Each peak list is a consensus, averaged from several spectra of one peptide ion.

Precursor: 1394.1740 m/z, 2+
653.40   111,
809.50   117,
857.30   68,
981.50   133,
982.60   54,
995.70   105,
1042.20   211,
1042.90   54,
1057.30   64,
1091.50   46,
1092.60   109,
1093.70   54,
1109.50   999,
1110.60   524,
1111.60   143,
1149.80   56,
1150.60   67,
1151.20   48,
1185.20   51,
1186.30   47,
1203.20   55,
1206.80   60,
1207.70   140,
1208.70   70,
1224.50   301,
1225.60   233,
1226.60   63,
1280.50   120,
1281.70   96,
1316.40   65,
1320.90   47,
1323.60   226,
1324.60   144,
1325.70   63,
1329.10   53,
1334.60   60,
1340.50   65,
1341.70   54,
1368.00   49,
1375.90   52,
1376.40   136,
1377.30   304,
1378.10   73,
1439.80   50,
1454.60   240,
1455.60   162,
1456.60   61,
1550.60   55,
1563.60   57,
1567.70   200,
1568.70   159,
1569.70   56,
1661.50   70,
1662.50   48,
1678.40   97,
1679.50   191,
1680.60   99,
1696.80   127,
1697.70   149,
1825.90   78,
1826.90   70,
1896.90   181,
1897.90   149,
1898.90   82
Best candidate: LNFNSEGEAEELMVDNWRPAQPLK [near certain, 99%]
Mods: none
Monoisotopic mass: 2786.3334 Da
Share of listed intensity explained: 59%
From protein: Carbonic anhydrase 2 (Ca2, P27139)
Protein's organism: Rattus norvegicus
Stretches of unproven order: L1-N2, F3-E6, G7-E8, N16-W17, P19-K24
Assigned peaks: y9 at 1109.50; y9 iso1 at 1110.60; y10 at 1224.50; y12 at 1454.60; y10 iso1 at 1225.60; y11 at 1323.60; y18^2 at 1042.20; y13 at 1567.70; y16 at 1896.90; y12 iso1 at 1455.60; y13 iso1 at 1568.70; y16 iso1 at 1897.90; y14 iso1 at 1697.70; y11 iso1 at 1324.60; y14 at 1696.80; y22^2 at 1280.50; y7 at 809.50; y6 at 653.40; y15 at 1825.90; b15-NH3 at 1661.50; y15 iso1 at 1826.90; b12-NH3 at 1316.40; b14 at 1563.60; b15-NH3 iso1 at 1662.50

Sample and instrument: This sample is of Rattus norvegicus origin. MS/MS fragmentation: CID. Fragment tolerance: 0.5 m/z.